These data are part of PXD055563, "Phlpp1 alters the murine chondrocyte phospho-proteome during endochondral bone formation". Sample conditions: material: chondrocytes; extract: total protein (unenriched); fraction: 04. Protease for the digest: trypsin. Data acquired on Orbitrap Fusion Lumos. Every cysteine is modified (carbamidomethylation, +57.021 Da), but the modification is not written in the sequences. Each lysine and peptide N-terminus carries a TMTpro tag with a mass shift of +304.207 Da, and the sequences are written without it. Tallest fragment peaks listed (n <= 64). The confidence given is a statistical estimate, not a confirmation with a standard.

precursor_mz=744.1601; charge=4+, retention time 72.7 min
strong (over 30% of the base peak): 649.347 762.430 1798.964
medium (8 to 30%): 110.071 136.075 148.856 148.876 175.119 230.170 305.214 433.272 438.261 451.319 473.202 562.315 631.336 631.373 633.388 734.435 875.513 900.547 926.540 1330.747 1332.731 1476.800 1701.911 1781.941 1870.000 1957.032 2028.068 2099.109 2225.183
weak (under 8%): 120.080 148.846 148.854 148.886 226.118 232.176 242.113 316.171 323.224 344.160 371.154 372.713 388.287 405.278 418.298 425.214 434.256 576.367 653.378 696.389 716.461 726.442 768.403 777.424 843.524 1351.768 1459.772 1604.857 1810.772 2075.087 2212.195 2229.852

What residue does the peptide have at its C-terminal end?
R (arginine).

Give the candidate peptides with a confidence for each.
GAESILAASAPPQHQERPGAVAIGSVR - near certain, 99%

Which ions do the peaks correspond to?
{"imm(H)": 110.071, "y1+": 175.119, "PQ internal": 226.118, "intact tag": 305.214, "a2+": 405.278, "b2+": 433.272, "b3+": 562.315, "b4-H2O+": 631.336, "b4+": 649.347, "a5+": 734.435, "b5+": 762.430, "b6+": 875.513, "y10+": 926.540, "y14-NH3+": 1459.772, "y14+": 1476.800, "y15+": 1604.857, "y16+": 1701.911, "y17-NH3+": 1781.941, "y17+": 1798.964, "y18+": 1870.000, "y19+": 1957.032, "y20+": 2028.068, "y21+": 2099.109, "y22+": 2212.195}

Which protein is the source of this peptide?
Ataxin-2-like protein (Atxn2l, Q7TQH0), residues 72 to 98.

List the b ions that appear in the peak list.
b2, b3, b4, b5 and b6.

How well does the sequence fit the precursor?
The computed m/z is 744.1602; the error is therefore -0.1 ppm.